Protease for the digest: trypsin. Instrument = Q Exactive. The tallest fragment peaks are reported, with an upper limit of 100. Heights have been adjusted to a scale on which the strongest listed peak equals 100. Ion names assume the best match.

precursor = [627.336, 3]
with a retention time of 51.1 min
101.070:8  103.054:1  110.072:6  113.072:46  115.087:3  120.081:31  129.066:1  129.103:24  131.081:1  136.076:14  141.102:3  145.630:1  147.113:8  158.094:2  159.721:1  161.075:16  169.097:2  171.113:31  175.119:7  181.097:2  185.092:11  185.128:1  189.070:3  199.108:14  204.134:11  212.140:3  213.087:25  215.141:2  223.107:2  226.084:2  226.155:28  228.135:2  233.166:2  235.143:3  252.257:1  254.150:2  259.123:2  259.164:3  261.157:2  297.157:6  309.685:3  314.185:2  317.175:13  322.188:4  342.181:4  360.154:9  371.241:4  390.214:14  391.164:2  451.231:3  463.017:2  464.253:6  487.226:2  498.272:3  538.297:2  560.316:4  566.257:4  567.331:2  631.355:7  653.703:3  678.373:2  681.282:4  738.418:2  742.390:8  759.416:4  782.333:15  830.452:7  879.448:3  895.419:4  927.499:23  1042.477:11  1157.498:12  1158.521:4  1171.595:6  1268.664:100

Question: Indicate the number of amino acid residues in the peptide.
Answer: A total of 18 residues.

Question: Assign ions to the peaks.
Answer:
147.11 y1
204.13 y2
390.21 y3
560.32 y5
631.36 y6
759.42 y7
830.45 y8
927.50 y9
464.25 y9++
1268.66 y12
189.07 b2
129.10 y1-H2O
742.39 y7-NH3
161.08 a2
297.16 int PAQ
342.18 int PPF
538.30 int PAQAGL
567.33 int PKPPF
101.07 immonium Q
120.08 immonium F

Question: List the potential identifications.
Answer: GMPTPKPPFPAQAGLWGK
Certainty: 99%
Next best: none

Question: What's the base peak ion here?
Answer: m/z 1268.664 represents y12, namely the last 12 residues (PPFPAQAGLWGK), charge 1+.

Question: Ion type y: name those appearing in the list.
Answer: y1, y2, y3, y5, y6, y7, y8, y9 and y12.

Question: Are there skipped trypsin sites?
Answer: No.

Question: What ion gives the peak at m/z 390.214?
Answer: The ion y3 accounts for m/z 390.214: the last 3 residues (WGK), charge 1+.